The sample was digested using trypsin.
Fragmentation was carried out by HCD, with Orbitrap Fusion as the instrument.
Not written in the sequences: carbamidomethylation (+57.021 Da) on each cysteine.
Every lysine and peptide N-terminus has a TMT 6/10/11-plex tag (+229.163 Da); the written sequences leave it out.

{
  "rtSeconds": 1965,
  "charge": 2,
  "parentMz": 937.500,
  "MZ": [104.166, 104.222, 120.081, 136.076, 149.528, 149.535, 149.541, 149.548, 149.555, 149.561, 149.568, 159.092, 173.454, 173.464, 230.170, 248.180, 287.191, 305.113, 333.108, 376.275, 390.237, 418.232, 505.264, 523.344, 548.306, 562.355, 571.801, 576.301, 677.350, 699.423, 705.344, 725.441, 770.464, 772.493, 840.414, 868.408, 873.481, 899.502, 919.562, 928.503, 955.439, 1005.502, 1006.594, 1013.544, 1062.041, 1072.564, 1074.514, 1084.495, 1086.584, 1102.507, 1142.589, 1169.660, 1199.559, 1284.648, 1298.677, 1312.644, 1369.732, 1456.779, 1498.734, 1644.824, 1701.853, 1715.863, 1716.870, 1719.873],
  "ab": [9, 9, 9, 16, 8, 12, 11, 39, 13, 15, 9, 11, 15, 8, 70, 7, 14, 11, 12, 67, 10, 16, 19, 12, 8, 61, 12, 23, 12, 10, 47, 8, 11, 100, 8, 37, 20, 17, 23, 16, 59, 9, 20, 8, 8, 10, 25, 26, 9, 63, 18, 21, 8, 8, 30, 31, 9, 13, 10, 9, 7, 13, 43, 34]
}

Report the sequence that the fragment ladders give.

The precursor appears at m/z 937.500 with charge 2+; its neutral mass is 1872.985 Da.

With water plus a proton (19.018) as the starting point, the y ladder from the C-terminus reads:
y1 376.275: +357.257 = K(+229.16)
y2 562.355: +186.080 = W
y4 772.493: +210.138 = a gap (could be L/I + P, in either order)
y5 919.562: +147.069 = F
y6 1006.594: +87.032 = S
y7 1169.660: +163.066 = Y
y9 1369.732: +200.072 = a gap (could be A + E, in either order)
y10 1456.779: +87.047 = S
Intact peptide (MH+) less the final y ion: 417.21 = a gap (could be G + M, after taking off the terminal +229.16, in either order)

b ladder from the N-terminus, baseline proton = 1.007:
b1 287.191: +286.184 = G with the terminal +229.16
b2 418.232: +131.041 = M
b3 505.264: +87.032 = S
b4 576.301: +71.037 = A
b5 705.344: +129.043 = E
b6 868.408: +163.064 = Y
b7 955.439: +87.031 = S
b8 1102.507: +147.068 = F
b9 1199.559: +97.052 = P
b10 1312.644: +113.085 = L/I
b11 1498.734: +186.090 = W
Between the last b ion and the whole peptide (MH+ - H2O): 357.25 = K(+229.16)

The match is the peptide GMSAEYSFPIWK. Its calculated mass is 1872.985 Da. Telling L from I takes more than these masses.

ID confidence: firm
Annotation:
| m/z | ion |
|---|---|
| 772.493 | y4 |
| 230.170 | whole tag |
| 376.275 | y1 |
| 1102.507 | b8 |
| 562.355 | y2 |
| 955.439 | b7 |
| 705.344 | b5 |
| 868.408 | b6 |
| 1312.644 | b10 |
| 1084.495 | b8-H2O |
| 1074.514 | a8 |
| 576.301 | b4 |
| 919.562 | y5 |
| 1169.660 | y7 |
| 1006.594 | y6 |
| 505.264 | b3 |
| 928.503 | p-H2O 2+ |
| 418.232 | b2 |
| 136.076 | immonium Y |
| 287.191 | b1 |
| 1456.779 | y10 |
| 677.350 | a5 |
| 159.092 | immonium W |
| 390.237 | a2 |
| 1498.734 | b11 |
| 120.081 | immonium F |
| 1369.732 | y9 |
| 1199.559 | b9 |
| 1284.648 | a10 |
| 548.306 | a4 |
| 840.414 | a6 |